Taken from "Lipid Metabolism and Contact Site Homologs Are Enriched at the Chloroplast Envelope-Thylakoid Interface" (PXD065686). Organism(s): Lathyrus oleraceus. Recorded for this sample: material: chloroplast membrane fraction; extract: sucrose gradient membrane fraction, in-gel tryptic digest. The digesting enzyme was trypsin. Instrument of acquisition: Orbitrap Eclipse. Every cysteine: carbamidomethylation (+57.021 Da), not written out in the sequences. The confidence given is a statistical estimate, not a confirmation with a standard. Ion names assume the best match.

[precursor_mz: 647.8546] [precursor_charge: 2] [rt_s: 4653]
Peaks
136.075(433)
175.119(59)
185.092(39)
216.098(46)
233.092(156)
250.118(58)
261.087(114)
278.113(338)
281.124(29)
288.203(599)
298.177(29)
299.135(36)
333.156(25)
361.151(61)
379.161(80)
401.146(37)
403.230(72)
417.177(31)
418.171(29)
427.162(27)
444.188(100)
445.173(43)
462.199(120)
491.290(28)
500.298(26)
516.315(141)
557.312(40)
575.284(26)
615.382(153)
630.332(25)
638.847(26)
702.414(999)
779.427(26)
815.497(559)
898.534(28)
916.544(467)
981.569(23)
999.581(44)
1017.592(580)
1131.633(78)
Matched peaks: y1 (175.119), y2 (288.203), y3 (403.230), y4 (516.315), y5 (615.382), y6 (702.414), y7 (815.497), y8 (916.544), y9 (1017.592), y10 (1131.633), b2 (278.113), b3 (379.161), y8-H2O (898.534), y9-H2O (999.581), y9-H2O++ (500.298), y10-H2O++ (557.312), b2-NH3 (261.087), b3-H2O (361.151), b4-H2O (462.199), b5-H2O (575.284), a2 (250.118), parent-H2O++ (638.847), int(NT) (216.098), imm Y (136.075)
Proposed sequence: YNTTISVLDLR
Probability: 99%
Molecular formula: C57H95N15O19; Calculated monoisotopic mass: 1293.6929 Da; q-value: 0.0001; Source protein: Protein NLRC3 (KIW84_023345, A0A9D4YDX6); Organism: Pisum sativum; Neutral mass: 1293.695 Da; Residues the ladder does not order: none